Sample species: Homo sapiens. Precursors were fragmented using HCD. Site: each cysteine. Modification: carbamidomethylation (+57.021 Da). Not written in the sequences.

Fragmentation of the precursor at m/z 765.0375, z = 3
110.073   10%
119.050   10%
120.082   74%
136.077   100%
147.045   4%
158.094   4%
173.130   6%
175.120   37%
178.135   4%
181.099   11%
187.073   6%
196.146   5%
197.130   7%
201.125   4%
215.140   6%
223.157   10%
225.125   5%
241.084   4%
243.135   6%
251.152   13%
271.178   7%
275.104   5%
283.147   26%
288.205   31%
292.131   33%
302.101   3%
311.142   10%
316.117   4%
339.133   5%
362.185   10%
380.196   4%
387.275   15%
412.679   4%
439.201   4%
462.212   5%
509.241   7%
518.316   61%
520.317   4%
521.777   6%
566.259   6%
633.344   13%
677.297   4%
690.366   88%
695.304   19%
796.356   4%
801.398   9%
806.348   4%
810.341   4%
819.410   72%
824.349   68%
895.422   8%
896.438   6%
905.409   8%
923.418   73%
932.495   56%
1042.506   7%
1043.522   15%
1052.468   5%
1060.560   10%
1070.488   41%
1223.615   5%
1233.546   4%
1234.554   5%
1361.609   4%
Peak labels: Imm-H = 110.073 | Imm-F = 120.082 | Imm-Y = 136.077 | y1-NH3 = 158.094 | y1 = 175.120 | int. EG = 187.073 | int. IE-CO = 215.140 | a2 = 223.157 | int. IE-H2O = 225.125 | int. IE = 243.135 | b2 = 251.152 | y2-NH3 = 271.178 | int. FY-CO = 283.147 | y2 = 288.205 | int. YQ = 292.131 | int. EGD = 302.101 | int. FY = 311.142 | int. EEG = 316.117 | b3-H2O = 362.185 | b3 = 380.196 | y3 = 387.275 | b7 2+ = 412.679 | int. FYQ = 439.201 | b8 2+ = 462.212 | b4 = 509.241 | y4 = 518.316 | y9-H2O 2+ = 521.777 | b5 = 566.259 | y5 = 633.344 | b6-H2O = 677.297 | y6 = 690.366 | b6 = 695.304 | a7 = 796.356 | y7-H2O = 801.398 | y7 = 819.410 | b7 = 824.349 | a8 = 895.422 | b8-H2O = 905.409 | b8 = 923.418 | y8 = 932.495 | y9-NH3 = 1043.522 | b9-H2O = 1052.468 | y9 = 1060.560 | b9 = 1070.488 | y10 = 1223.615 | b10 = 1233.546 | b10 M+1 = 1234.554 | b11 = 1361.609
Peptide: HIEEGEEVFYQLEGDMVLR
Confidence: 0.99
Modified residues: none | Elemental formula: C101H153N25O34S | Monoisotopic mass: 2292.0732 Da | Precursor mass error: +7.6 ppm | Bonds covered: 17 of 18 | Protein's organism: Homo sapiens | Precursor neutral mass: 2292.091 Da